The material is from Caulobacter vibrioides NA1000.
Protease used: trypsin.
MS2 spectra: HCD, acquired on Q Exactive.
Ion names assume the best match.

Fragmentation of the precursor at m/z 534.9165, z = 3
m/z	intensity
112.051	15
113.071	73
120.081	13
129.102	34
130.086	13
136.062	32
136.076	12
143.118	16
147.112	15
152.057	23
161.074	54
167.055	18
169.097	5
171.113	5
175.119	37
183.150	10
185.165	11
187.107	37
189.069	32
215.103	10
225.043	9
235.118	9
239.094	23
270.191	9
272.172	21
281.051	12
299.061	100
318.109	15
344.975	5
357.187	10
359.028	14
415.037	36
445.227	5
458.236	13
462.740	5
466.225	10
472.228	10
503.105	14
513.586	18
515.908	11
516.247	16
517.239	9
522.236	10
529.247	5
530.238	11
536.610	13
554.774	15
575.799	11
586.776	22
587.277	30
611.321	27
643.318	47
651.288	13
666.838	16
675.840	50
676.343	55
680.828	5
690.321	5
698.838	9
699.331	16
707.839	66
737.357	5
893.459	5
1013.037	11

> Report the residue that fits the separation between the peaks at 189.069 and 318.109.
The separation is 129.040, consistent with glutamate (E) at residue mass 129.043.

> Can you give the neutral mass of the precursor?
Subtract 1.00728 from the m/z and multiply the result by 3: 1601.728 Da.

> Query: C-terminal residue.
R, arginine.

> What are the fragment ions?
161.074: a2, 175.119: y1, 189.069: b2, 318.109: b3, 458.236: y4-CH4SO, 472.228: y11+++, 513.586: prec-CH4SO+++, 515.908: y12+++, 516.247: y12+++ M+1, 522.236: y4, 530.238: y8++, 554.774: y9-CH4SO++, 586.776: y9++, 587.277: y5-CH4SO, 611.321: y10-CH4SO++, 643.318: y10++, 675.840: y11-CH4SO++, 676.343: y11-CH4SO++ M+1, 698.838: y11-H2O++, 699.331: y11-NH3++, 707.839: y11++

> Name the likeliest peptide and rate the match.
GMEIIRDHEAM(+15.99)ER
Match probability: 0.99